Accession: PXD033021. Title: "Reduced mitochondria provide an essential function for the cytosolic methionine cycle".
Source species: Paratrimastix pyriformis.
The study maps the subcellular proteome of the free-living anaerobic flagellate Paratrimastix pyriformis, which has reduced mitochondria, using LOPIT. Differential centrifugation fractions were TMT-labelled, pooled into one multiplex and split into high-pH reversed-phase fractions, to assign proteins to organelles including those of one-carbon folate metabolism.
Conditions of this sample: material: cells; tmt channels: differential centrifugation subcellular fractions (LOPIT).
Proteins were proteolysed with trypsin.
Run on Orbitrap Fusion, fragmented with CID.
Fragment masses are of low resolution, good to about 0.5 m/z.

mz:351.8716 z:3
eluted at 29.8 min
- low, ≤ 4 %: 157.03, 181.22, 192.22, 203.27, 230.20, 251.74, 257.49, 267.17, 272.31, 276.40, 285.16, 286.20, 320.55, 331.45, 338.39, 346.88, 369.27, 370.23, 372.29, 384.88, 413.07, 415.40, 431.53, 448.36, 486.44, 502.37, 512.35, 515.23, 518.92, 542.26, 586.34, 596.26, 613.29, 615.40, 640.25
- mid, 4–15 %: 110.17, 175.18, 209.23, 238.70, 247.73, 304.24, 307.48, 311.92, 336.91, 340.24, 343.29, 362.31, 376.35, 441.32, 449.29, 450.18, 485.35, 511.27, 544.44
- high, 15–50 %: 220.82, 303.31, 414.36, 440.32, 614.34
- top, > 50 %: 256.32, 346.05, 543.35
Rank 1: [+229.1629]-LAEAHQR [fairly confident]; or [+229.1629]-IAEAHQR [doubtful]
These differ only by I and L, which have the same mass.
PTMs: a TMT 6/10/11-plex tag on the N-terminus | Precursor error: -0.0 ppm | Intensity explained: 78%
Ion assignments under the best match: y4++ = 256.32 | b3 = 543.35 | p-H2O+++ = 346.05 | y3++ = 220.82 | y2 = 303.31 | y3 = 440.32 | b4 = 614.34 | b2 = 414.36 | H immonium = 110.17 | b5++ = 376.35 | b3 M+1 = 544.44 | y4 = 511.27 | b1 = 343.29 | y1 = 175.18 | y3 M+1 = 441.32 | y2-NH3 = 286.20 | b4 M+1 = 615.40 | b2 M+1 = 415.40 | y4 M+1 = 512.35